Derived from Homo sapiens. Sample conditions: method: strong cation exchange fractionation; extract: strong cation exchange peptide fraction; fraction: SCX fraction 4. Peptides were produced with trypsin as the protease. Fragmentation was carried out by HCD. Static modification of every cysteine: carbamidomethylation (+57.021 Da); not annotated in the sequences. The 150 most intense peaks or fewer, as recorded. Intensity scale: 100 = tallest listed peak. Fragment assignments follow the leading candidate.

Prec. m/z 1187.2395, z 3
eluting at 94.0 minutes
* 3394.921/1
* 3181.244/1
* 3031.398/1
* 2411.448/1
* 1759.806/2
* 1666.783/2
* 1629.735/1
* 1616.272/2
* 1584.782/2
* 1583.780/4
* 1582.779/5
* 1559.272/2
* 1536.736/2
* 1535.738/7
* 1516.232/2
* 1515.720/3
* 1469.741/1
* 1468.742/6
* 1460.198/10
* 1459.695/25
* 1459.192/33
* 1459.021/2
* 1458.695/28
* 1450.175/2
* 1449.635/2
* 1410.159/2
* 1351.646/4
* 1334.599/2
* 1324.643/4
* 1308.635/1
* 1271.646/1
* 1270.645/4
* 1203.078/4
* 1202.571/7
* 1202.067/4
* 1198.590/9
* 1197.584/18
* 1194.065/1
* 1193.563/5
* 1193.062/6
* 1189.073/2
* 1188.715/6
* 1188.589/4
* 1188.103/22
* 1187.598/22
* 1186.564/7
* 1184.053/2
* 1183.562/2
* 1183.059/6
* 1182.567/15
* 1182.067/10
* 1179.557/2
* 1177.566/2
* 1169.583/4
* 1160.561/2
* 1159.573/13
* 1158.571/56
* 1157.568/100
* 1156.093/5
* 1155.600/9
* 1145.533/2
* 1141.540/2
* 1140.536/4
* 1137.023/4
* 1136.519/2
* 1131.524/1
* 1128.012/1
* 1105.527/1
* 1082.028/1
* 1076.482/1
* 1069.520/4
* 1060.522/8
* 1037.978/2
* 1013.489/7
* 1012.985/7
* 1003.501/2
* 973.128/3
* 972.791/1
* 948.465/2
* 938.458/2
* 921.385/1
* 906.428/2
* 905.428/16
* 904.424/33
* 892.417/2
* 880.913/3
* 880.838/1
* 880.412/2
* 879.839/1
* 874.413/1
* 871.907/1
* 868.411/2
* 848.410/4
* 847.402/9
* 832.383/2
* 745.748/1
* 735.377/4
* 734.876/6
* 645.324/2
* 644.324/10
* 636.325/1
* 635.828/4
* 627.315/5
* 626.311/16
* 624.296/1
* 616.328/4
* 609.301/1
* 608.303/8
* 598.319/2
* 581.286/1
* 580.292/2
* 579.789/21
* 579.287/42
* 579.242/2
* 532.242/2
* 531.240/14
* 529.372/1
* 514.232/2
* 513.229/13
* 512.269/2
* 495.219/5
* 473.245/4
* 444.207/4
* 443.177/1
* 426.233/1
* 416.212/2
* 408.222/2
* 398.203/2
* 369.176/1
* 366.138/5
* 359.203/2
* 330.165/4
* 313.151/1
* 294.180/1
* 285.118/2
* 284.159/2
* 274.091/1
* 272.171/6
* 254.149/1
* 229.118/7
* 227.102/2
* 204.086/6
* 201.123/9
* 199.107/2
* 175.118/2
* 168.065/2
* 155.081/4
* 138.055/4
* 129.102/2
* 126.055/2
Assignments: int(PG) (155.081) | y(1) (175.118) | int(PT) (199.107) | int(SL) (201.123) | int(PE) (227.102) | int(DL) (229.118) | int(PGV) (254.149) | y(2) (272.171) | int(GGPT) (313.151) | y(3) (359.203) | int(PGVGP) (408.222) | int(PESE) (443.177) | y(8)-NH3²⁺ (444.207) | y(4) (473.245) | y(11)²⁺ (579.287) | y(11)²⁺ M+1 (579.789) | y(11)²⁺ M+2 (580.292) | int(PGDLQP) (608.303) | int(PGDLQP) M+1 (609.301) | y(12)²⁺ (635.828) | y(12)²⁺ M+1 (636.325) | y(14)²⁺ (734.876) | y(14)²⁺ M+1 (735.377) | y(7) (847.402) | y(7) M+1 (848.410) | y(8) (904.424) | y(8) M+1 (905.428) | y(8) M+2 (906.428) | y(9) (1003.501) | y(20)²⁺ (1012.985) | y(20)²⁺ M+1 (1013.489) | y(10) (1060.522) | b(11) (1069.520) | y(11)-NH3 (1140.536) | y(11)-NH3 M+1 (1141.540) | y(11) (1157.568) | y(11) M+1 (1158.571) | y(11) M+2 (1159.573) | b(12)-H2O (1179.557) | y(24)²⁺ (1182.067) | y(24)²⁺ M+1 (1182.567) | y(24)²⁺ M+2 (1183.059) | y(24)²⁺ M+3 (1183.562) | y(12) (1270.645) | y(12) M+1 (1271.646) | b(14) (1351.646) | y(14) (1468.742) | y(14) M+1 (1469.741) | b(16) (1535.738) | b(16) M+1 (1536.736) | y(16) (1582.779) | y(16) M+1 (1583.780) | y(16) M+2 (1584.782)
First choice: (+43.01)-DLTGGSLPGDLQPGPSPESEGGPTLPGVGPNYNSPR - 90%
Modified residues: carbamylation on the N-terminus
Molecular formula: C152H235N43O56
Calculated mass: 3558.6863 Da
Share of listed intensity explained: 52%
Backbone bonds with an ion: 16 of 35
Species: Homo sapiens
Residues the ladder does not order: D1-L11, P13-G14, P15-S16, P17-E20, P23-T24, P30-Y32